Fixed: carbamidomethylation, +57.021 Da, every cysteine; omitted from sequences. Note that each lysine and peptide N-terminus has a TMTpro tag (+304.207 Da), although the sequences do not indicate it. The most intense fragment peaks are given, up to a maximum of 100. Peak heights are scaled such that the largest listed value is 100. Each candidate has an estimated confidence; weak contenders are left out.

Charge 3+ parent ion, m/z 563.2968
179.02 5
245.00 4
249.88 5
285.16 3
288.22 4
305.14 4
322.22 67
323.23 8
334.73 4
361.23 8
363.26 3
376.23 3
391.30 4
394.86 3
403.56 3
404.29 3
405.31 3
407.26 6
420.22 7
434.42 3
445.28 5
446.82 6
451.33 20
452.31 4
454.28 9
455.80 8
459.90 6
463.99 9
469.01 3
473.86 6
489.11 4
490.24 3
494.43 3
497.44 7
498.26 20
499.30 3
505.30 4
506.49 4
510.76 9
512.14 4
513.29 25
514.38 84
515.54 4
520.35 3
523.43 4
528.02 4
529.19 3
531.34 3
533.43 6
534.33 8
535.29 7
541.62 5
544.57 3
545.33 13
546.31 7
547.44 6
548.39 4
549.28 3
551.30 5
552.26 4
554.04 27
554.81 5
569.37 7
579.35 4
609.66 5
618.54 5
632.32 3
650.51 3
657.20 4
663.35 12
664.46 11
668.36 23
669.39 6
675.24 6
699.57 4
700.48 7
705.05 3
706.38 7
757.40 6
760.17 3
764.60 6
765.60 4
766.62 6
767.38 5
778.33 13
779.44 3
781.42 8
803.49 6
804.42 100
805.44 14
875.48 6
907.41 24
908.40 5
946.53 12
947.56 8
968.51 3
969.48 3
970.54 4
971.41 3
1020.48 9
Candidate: AGTEDELVAHWR
Reliability: almost certain, 99%
Mods: only the fixed ones
Calculated mass: 1686.8650 Da
Mass error: +2.1 ppm
Bond coverage: 8 of 11
Protein match: Nesprin-3 (SYNE3, Q6ZMZ3)
Protein positions: 365-376
Species: Homo sapiens
Observed mass: 1686.869 Da
Residues whose order the peaks leave open: G2-T3, V8-A9, W11-R12
Fragment annotation:
ion	m/z
y2	361.23
b1	376.23
b6²⁺	454.28
y3	498.26
y3 iso1	499.30
b7²⁺	510.76
y8²⁺	513.29
b3	534.33
b4	663.35
y5	668.36
y5 iso1	669.39
b5	778.33
b5 iso1	779.44
y6	781.42
b6	907.41
b6 iso1	908.40
b7	1020.48

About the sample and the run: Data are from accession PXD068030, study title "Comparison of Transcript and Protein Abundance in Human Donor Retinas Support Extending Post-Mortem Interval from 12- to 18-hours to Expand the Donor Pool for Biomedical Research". Biological source: Homo sapiens. The proteins were cleaved with trypsin. MS instrument: Orbitrap Eclipse | fragmentation: CID. Fragments were measured at unit resolution, so match them within 0.5 m/z.